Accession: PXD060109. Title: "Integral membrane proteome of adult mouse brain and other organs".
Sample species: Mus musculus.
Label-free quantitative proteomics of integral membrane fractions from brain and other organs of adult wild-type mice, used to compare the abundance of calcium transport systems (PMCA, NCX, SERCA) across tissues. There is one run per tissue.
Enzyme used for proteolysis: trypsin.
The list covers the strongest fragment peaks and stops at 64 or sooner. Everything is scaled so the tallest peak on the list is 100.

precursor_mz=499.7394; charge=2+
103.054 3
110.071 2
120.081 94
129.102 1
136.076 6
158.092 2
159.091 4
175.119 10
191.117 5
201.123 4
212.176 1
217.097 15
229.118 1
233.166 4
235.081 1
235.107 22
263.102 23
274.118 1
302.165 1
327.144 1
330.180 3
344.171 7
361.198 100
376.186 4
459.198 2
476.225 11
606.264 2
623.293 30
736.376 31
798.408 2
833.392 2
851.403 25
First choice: FDIFDWR (99%)
Mods: none | Precursor mass error: -1.5 ppm | Explained intensity: 89% | Cleavages seen: 6 of 6 | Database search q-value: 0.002 | Protein: Monocarboxylate transporter 1 (Slc16a1, P53986) | Location: 169-175 | Taxon: Mus musculus | Observed mass: 997.464 Da | Residues whose order the peaks leave open: none
Identified fragments: 120.08 immonium F | 158.09 y(1)-NH3+ | 159.09 immonium W | 175.12 y(1)+ | 201.12 DI-CO internal | 229.12 DI internal | 235.11 a(2)+ | 263.10 b(2)+ | 344.17 y(2)-NH3+ | 361.20 y(2)+ | 376.19 b(3)+ | 459.20 y(3)-NH3+ | 476.23 y(3)+ | 606.26 y(4)-NH3+ | 623.29 y(4)+ | 736.38 y(5)+ | 833.39 y(6)-H2O+ | 851.40 y(6)+